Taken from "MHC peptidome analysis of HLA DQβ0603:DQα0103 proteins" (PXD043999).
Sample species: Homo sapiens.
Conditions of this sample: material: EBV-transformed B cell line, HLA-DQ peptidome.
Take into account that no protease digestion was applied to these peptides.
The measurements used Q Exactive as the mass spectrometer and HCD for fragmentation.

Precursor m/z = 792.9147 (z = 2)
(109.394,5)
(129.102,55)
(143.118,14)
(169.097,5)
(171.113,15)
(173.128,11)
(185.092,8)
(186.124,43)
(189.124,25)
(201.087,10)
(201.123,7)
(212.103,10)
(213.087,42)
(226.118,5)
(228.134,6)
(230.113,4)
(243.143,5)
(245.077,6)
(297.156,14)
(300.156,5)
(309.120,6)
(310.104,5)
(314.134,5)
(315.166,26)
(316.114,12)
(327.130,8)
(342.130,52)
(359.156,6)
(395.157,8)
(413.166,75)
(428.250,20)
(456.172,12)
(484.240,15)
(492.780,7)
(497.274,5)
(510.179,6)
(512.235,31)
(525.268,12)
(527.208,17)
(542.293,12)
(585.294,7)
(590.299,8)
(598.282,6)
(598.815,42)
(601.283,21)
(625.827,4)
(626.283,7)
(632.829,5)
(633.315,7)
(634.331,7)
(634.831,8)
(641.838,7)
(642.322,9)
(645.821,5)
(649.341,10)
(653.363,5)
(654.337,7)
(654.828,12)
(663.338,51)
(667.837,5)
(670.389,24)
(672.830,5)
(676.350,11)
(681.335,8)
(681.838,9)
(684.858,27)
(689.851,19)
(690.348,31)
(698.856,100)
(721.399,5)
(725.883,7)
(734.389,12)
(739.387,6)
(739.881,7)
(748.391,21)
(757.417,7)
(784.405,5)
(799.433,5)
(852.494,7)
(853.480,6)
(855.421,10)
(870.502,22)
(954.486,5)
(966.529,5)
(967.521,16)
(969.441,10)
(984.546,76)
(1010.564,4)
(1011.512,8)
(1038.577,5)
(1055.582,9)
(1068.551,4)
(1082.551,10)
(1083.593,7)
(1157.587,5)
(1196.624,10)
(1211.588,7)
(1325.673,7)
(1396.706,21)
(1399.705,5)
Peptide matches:
  GKELNKSINPDEAVA [0.99]
Modified residues: none | Monoisotopic mass: 1583.8155 Da | Error: -0.4 ppm | Share of listed intensity explained: 72% | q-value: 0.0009 | Neutral mass: 1583.815 Da | Stretches of unproven order: G1-K2, P10-D11
Fragment matches: 169.097 [b(2)-NH3]; 171.113 [y(2)-H2O]; 173.128 [int(SI-CO)]; 185.092 [int(PD-CO)]; 186.124 [b(2)]; 189.124 [y(2)]; 201.087 [int(EA)]; 201.123 [int(SI)]; 212.103 [int(NP)]; 213.087 [int(PD)]; 228.134 [int(LN)]; 243.143 [int(NK)]; 245.077 [int(DE)]; 297.156 [b(3)-H2O]; 300.156 [int(EAV)]; 315.166 [b(3)]; 316.114 [int(DEA)]; 327.130 [int(NPD)]; 342.130 [int(PDE)]; 413.166 [int(PDEA)]; 428.250 [b(4)]; 456.172 [int(NPDE)]; 492.780 [b(9) 2+]; 512.235 [int(PDEAV)]; 525.268 [b(5)-NH3]; 542.293 [b(5)]; 590.299 [b(11)-NH3 2+]; 598.815 [b(11) 2+]; 601.283 [y(6)]; 653.363 [b(6)-NH3]; 654.337 [b(12)-H2O 2+]; 654.828 [b(12)-NH3 2+]; 663.338 [b(12) 2+]; 670.389 [b(6)]; 689.851 [b(13)-H2O 2+]; 690.348 [b(13)-NH3 2+]; 698.856 [b(13) 2+]; 739.387 [b(14)-H2O 2+]; 739.881 [b(14)-NH3 2+]; 748.391 [b(14) 2+]; 757.417 [b(7)]; 784.405 [precursor-NH3 2+]; 852.494 [b(8)-H2O]; 853.480 [b(8)-NH3]; 870.502 [b(8)]; 966.529 [b(9)-H2O]; 967.521 [b(9)-NH3]; 984.546 [b(9)]; 1157.587 [y(11)]; 1196.624 [b(11)]; 1325.673 [b(12)]; 1396.706 [b(13)]; 1399.705 [y(13)]